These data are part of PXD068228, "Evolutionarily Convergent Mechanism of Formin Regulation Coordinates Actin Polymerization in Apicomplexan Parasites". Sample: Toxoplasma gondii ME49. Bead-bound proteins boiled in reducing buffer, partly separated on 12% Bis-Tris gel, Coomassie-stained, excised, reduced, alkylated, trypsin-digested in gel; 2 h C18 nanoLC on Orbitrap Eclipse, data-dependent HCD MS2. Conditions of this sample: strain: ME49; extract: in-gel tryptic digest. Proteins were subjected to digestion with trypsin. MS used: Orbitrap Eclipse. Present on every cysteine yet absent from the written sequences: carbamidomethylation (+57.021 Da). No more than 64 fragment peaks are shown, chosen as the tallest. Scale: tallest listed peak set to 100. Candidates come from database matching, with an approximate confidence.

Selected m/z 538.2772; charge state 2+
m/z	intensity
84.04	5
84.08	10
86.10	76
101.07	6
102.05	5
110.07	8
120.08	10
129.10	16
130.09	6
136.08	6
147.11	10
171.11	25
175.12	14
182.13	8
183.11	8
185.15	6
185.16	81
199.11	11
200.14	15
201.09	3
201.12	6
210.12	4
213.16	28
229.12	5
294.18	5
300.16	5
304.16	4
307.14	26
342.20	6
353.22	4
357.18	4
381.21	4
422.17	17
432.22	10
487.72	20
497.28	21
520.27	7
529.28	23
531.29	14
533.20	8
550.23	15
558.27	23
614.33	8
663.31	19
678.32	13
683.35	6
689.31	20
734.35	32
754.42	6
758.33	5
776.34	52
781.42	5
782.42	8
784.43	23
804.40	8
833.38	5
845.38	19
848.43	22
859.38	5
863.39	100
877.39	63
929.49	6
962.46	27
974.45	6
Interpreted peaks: 863.39 y7; 185.16 a2; 86.10 imm(L/I); 734.35 y6; 213.16 b2; 962.46 y8; 307.14 y2; 845.38 y7-H2O; 663.31 y5; 422.17 y3; 129.10 y1-H2O; 550.23 y4; 147.11 y1; 84.08 imm(K-NH3); 533.20 y4-NH3; 342.20 b3; 101.07 imm(Q); 130.09 y1-NH3; 201.12 internal VE-CO; 84.04 imm(E-H2O); 102.05 imm(E); 300.16 internal VEA; 229.12 internal VE; 357.18 internal LQD; 201.09 internal EA
Call: IVEALQDCK 0.99
Error: +1.8 ppm
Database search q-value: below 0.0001
Protein: Phosphoglycerate kinase (PGKII, S8FB50)
Measured neutral mass: 1074.540 Da